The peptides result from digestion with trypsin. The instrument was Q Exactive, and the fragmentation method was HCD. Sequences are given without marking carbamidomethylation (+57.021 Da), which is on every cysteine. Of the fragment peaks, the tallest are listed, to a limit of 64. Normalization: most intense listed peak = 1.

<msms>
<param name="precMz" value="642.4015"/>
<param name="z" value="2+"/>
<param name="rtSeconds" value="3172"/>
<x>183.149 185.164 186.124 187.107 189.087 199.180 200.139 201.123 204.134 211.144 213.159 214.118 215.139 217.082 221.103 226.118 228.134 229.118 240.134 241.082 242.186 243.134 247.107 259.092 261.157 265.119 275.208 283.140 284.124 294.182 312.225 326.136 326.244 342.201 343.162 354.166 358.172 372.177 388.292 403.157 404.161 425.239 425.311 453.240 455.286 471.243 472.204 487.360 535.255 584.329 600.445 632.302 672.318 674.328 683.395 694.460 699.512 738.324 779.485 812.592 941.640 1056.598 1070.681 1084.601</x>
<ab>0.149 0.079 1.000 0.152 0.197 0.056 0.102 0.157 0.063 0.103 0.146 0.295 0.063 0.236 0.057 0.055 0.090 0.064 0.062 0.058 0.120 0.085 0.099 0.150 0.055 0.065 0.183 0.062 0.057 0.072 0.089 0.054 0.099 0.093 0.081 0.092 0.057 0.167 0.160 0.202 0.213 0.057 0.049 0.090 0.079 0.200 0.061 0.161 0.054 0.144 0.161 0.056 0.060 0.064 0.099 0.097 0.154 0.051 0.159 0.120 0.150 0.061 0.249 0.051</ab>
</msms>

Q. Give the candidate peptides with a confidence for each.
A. NVEELVIVLKK, 99%

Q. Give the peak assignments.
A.
186.124 a_2
214.118 b_2
275.208 y_2
312.225 internal-VIV
326.136 b_3-NH3
326.244 internal-LVI
342.201 internal-ELV
343.162 b_3
354.166 internal-EEL-H2O
372.177 internal-EEL
388.292 y_3
425.311 internal-LVIV
455.286 internal-ELVI
471.243 internal-VEEL
472.204 b_4
487.360 y_4
600.445 y_5
699.512 y_6
812.592 y_7
941.640 y_8
1070.681 y_9

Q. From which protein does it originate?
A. Coatomer subunit beta (COPB1, P53618), residues 352 to 362.

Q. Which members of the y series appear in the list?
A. y2, y3, y4, y5, y6, y7, y8 and y9.

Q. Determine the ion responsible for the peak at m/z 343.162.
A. The signal at m/z 343.162 is annotated b_3: the first 3 residues (NVE), charge 1+.